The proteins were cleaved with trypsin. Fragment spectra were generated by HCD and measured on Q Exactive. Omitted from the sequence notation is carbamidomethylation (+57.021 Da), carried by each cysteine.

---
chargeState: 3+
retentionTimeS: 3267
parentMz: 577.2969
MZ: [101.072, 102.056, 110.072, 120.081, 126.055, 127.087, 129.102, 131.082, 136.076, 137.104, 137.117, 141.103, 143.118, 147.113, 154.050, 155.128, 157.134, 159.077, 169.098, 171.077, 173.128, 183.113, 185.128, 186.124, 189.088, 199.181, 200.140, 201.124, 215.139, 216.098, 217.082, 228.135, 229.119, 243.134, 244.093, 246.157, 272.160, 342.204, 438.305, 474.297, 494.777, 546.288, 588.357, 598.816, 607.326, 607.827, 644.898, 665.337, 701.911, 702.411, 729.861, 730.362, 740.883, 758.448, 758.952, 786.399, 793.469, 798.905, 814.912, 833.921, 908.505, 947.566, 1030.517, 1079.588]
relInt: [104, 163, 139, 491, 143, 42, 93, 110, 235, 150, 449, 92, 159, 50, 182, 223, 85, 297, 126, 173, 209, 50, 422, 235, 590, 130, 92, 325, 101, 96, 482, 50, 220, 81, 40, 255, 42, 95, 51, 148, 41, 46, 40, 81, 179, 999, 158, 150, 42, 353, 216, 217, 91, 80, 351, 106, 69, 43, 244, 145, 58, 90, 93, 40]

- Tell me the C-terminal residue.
  Arginine, i.e. R.

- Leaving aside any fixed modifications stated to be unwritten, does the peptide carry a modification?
  Yes, as follows: a heavy SILAC label on R8 and a heavy SILAC label on R14.

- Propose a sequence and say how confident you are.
  TGLEDPER[+10.0083]YLFVDR[+10.0083]
How sure: 0.99

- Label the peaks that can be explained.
  immonium E: 102.056
immonium F: 120.081
a2: 131.082
immonium Y: 136.076
b2: 159.077
y1: 185.128
b3: 272.160
y7^2: 494.777
y4: 546.288
y9-18^2: 598.816
y9^2: 607.827
y10^2: 665.337
y11^2: 729.861
y11^2 M+1: 730.362
y12^2: 786.399
y13^2: 814.912

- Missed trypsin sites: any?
  No.